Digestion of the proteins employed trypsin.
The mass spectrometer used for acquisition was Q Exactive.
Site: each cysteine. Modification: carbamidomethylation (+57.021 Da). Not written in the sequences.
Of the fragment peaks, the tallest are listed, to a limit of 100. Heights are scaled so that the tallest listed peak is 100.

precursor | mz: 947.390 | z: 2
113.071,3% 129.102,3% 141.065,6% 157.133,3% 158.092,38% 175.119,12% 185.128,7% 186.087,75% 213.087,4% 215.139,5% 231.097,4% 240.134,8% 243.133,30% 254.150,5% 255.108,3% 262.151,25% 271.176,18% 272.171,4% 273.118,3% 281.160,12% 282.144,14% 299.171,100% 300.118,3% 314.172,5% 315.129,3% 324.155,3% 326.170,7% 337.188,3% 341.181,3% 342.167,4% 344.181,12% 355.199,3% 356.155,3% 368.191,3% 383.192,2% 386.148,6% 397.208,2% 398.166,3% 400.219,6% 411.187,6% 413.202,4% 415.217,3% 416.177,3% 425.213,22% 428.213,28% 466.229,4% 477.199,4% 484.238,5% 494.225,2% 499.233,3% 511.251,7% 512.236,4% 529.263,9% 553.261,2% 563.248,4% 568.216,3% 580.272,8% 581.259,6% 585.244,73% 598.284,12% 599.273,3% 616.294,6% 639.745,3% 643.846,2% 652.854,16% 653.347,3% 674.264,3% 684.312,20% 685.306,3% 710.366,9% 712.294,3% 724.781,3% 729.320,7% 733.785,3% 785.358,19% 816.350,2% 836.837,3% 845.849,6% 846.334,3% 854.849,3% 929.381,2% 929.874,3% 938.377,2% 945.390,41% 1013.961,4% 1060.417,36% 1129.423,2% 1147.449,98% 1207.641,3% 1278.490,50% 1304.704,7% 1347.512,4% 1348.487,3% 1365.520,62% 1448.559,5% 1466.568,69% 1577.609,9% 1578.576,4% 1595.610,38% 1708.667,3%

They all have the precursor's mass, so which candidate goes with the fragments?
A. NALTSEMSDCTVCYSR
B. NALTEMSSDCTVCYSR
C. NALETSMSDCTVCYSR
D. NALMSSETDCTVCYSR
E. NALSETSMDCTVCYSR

Answer: C

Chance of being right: 0.99
Matched peaks:
internal AL-CO 157.13
a2 158.09
y1 175.12
internal AL 185.13
b2 186.09
internal ET-H2O 213.09
internal LE-CO 215.14
internal ET 231.10
internal LE 243.13
y2 262.15
a3 271.18
b3-H2O 281.16
b3-NH3 282.14
b3 299.17
internal ALE 314.17
internal LET-H2O 326.17
internal LET 344.18
a4 400.22
b4-NH3 411.19
internal ALET 415.22
y3 425.21
b4 428.21
b5-H2O 511.25
b5-NH3 512.24
b5 529.26
y4-NH3 568.22
y4 585.24
b6-H2O 598.28
b6 616.29
y10(2+) 639.75
y11-H2O(2+) 674.26
y5 684.31
y12-H2O(2+) 724.78
b7-H2O 729.32
y12(2+) 733.79
y6 785.36
b8-H2O 816.35
y14-H2O(2+) 845.85
y14-NH3(2+) 846.33
y14(2+) 854.85
parent-H2O(2+) 938.38
y7 945.39
y8 1060.42
y9 1147.45
y10 1278.49
y11-H2O 1347.51
y11-NH3 1348.49
y11 1365.52
y12-H2O 1448.56
y12 1466.57
y13-H2O 1577.61
y13-NH3 1578.58
y13 1595.61